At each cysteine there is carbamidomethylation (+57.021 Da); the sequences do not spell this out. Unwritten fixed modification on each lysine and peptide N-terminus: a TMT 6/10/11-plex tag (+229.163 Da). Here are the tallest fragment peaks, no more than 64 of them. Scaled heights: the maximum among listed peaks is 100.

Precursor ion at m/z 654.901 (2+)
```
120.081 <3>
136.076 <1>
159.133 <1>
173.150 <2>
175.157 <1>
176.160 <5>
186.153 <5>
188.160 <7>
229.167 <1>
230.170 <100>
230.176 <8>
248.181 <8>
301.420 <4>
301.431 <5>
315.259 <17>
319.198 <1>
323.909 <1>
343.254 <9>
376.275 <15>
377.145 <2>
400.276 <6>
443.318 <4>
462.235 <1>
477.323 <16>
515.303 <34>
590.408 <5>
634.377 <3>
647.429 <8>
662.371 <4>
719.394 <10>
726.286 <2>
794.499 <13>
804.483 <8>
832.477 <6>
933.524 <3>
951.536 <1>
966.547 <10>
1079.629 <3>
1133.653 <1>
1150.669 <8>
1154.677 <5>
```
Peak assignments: 376.28: y1 +K, 477.32: y2 +T, 590.41: y3 +L, 647.43: y4 +G, 794.50: y5 +F, 966.55: y7 +GD, 343.25: b1 +I, 400.28: b2 +G, 515.30: b3 +D, 662.37: b4 +F, 719.39: b5 +G, 832.48: b6 +L, 933.52: b7 +T, 315.26: a1, 634.38: a4, 804.48: a6, 377.15: internal-GDFG, 120.08: imm F, 230.17: intact tag
Rank 1: IGDFGLTK
Confidence: almost certain, 99%
Formula: C55[13C]8H103N11[15N]2O16
Intensity explained: 78%
Bond coverage: 7 of 7
Precursor neutral mass: 1307.787 Da
Residues the ladder does not order: none

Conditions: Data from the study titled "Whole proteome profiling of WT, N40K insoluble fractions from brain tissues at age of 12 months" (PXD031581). The sample was sourced from Mus musculus. Sample conditions: run type: fraction series; material: hippocampus; time: 12 months of age; extract: RIPA-insoluble fraction (8 M urea, 2% SDS); tmt mix: wild type and N40K transgenic; fraction: 25. The protein sample was treated with trypsin for digestion. Fragmentation: HCD; instrument: Q Exactive HF.